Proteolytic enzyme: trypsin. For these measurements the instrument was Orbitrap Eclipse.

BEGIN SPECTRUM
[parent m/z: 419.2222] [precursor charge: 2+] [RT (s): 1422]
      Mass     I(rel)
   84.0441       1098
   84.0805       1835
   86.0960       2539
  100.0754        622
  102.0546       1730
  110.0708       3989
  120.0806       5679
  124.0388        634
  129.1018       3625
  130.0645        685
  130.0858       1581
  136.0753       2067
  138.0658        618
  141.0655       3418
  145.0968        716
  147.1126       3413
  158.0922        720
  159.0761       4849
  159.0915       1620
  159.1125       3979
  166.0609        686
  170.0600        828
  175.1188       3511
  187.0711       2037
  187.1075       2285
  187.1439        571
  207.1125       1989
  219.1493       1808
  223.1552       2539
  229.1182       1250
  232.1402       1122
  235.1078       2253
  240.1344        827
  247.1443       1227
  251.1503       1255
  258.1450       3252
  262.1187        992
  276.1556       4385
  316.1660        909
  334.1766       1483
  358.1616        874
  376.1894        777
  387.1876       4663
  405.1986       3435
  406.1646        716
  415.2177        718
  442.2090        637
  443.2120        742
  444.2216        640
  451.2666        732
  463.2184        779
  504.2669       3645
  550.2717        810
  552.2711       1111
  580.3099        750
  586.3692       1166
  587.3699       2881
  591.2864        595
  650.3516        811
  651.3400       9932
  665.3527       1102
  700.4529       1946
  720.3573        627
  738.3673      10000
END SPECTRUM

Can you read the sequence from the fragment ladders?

For precursor m/z 419.2222 and charge 2+: neutral mass 836.430 Da.

y series, reading in from the C-terminus, initial value water plus a proton (19.018):
y1 147.1126: +128.0948 = K
y2 276.1556: +129.0430 = E
y3 405.1986: +129.0430 = E
y4 504.2669: +99.0683 = V
y5 651.3400: +147.0731 = F
y6 738.3673: +87.0273 = S
Delta (MH+ - last y): 99.07 = V

The b ions, taken from the N-terminus, build up from a proton (1.007):
b2 187.1075: +186.1002 = a gap that may be S + V (this step gives no order)
b3 334.1766: +147.0691 = F

matched_peptide = VSFVEEK; calculated_mass = 836.428 Da.

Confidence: 0.99
Fragment matches: immonium E-H2O (84.0441); immonium K-NH3 (84.0805); immonium E (102.0546); immonium F (120.0806); y1-H2O (129.1018); y1-NH3 (130.0858); y1 (147.1126); a2 (159.1125); b2 (187.1075); internal-SF-CO (207.1125); internal-FV-CO (219.1493); internal-VE (229.1182); internal-SF (235.1078); internal-FV (247.1443); y2-H2O (258.1450); y2 (276.1556); b3-H2O (316.1660); b3 (334.1766); internal-VEE (358.1616); internal-FVE (376.1894); y3-H2O (387.1876); y3 (405.1986); internal-SFVE (463.2184); y4 (504.2669); y5 (651.3400); y6-H2O (720.3573); y6 (738.3673)